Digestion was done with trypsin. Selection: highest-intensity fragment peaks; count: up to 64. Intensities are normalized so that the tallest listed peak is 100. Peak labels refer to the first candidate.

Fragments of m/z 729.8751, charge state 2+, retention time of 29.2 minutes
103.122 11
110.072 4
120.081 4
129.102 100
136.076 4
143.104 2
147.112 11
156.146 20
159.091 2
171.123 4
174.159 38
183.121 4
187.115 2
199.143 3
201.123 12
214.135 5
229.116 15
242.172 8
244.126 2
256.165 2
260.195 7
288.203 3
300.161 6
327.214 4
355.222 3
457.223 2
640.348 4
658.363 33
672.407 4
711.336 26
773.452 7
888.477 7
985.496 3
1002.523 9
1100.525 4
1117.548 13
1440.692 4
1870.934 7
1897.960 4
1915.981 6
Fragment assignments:
ion	m/z
y1	147.112
y2	260.195
y6	672.407
y7	773.452
y8	888.477
y9	1002.523
y10	1117.548
b2	229.116
b4	457.223
y1-H2O	129.102
y9-NH3	985.496
y10-NH3	1100.525
a2	201.123
What it could be:
1. LDLDNDTNNAIIK (prob. 0.99)
Error: -0.4 ppm | Bonds covered: 8 of 12 | Measured neutral mass: 1457.736 Da